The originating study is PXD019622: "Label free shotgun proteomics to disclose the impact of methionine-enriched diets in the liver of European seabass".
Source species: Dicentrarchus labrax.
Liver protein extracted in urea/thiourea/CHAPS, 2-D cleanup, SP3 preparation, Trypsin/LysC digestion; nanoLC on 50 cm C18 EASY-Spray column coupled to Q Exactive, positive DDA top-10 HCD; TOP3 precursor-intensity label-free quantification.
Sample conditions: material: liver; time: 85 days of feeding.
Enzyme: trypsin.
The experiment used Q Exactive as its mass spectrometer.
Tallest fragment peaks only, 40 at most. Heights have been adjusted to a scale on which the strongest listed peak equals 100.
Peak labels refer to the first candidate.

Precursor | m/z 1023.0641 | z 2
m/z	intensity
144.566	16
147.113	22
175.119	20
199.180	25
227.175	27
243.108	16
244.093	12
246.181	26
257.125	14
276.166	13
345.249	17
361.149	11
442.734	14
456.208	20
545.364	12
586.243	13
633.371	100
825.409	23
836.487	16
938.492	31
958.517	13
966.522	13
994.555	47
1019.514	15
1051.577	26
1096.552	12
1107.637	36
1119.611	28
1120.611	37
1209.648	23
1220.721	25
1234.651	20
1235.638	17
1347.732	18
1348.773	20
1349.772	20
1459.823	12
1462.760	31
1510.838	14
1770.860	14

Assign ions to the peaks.
- 147.113: y1 +K
- 246.181: y2 +V
- 345.249: y3 +V
- 545.364: y5 +SL
- 836.487: y7 +YQ
- 994.555: y9 +SA
- 1107.637: y10 +L
- 1220.721: y11 +L
- 1348.773: y12 +Q
- 966.522: y17^2
- 825.409: b7
- 938.492: b8 +L
- 1051.577: b9 +L
- 1209.648: b11 +SA
- 1459.823: y13-17
- 199.180: LL-28 internal
- 227.175: LL internal
- 257.125: QQ internal
- 456.208: PTEQ internal
- 1349.772: y12 13C

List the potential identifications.
IPTEQQQLLSAYQSLVVK (0.99)

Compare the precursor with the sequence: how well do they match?
Calc. m/z 1023.0675, error -3.3 ppm.

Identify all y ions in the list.
y1, y2, y3, y5, y7, y9, y10, y11, y12 and y17.

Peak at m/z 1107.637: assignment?
What appears at m/z 1107.637 is y10, namely the last 10 residues (LSAYQSLVVK), charge 1+.